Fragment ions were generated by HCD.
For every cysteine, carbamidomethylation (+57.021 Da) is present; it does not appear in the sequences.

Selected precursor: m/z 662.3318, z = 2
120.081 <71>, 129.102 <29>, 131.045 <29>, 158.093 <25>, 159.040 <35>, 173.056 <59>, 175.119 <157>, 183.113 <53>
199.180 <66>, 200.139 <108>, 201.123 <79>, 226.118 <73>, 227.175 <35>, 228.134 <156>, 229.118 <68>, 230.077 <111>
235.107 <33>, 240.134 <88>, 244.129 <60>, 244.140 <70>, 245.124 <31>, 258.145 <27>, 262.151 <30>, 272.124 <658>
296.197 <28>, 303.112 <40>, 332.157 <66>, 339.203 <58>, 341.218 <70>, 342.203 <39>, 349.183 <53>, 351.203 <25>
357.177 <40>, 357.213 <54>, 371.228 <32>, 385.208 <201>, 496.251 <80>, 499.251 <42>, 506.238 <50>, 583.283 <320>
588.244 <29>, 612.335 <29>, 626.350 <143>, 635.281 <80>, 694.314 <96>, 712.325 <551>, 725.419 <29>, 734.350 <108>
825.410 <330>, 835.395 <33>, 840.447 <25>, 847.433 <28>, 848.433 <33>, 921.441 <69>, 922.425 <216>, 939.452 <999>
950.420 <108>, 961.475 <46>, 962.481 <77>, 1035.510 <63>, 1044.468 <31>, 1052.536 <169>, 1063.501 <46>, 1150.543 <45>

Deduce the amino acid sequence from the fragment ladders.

In neutral form, the 2+ precursor at m/z 662.3318 has a mass of 1322.649 Da.

y-ion series, C-terminus onward, starting at 19.018 (water plus a proton):
y1 175.119: +156.101 = R
y2 262.151: +87.032 = S
y3 349.183: +87.032 = S
y4 496.251: +147.068 = F
y5 583.283: +87.032 = S
y6 712.325: +129.042 = E
y7 825.410: +113.085 = L/I
y8 939.452: +114.042 = N
y9 1052.536: +113.084 = L/I
From the last y ion up to MH+: 271.12 = a gap that could be D + R

b ions: N-terminus first, starting mass one proton (1.007):
b1 159.040: +158.033 = D with the terminal +43.01
b2 272.124: +113.084 = L/I
b3 385.208: +113.084 = L/I
b4 499.251: +114.043 = N
b5 612.335: +113.084 = L/I

We match the spectrum to [Carbamyl]-DLINIESFSSR, calculated mass 1322.647 Da. The steps do not tell L from I, so the letters chosen there are not shown by the ladders.

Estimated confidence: 0.99
Assignments:
- 175.12: y_1
- 262.15: y_2
- 349.18: y_3
- 496.25: y_4
- 583.28: y_5
- 712.33: y_6
- 825.41: y_7
- 939.45: y_8
- 1052.54: y_9
- 159.04: b_1
- 272.12: b_2
- 385.21: b_3
- 499.25: b_4
- 612.34: b_5
- 158.09: y_1-NH3
- 244.14: y_2-H2O
- 245.12: y_2-NH3
- 332.16: y_3-NH3
- 694.31: y_6-H2O
- 921.44: y_8-H2O
- 922.43: y_8-NH3
- 1035.51: y_9-NH3
- 131.05: a_1
- 244.13: a_2
- 357.21: a_3
- 199.18: int. LI-CO
- 200.14: int. IN-CO
- 227.18: int. LI
- 228.13: int. IN
- 235.11: int. SF
- 341.22: int. LIN
- 357.18: int. NIE
- 120.08: imm F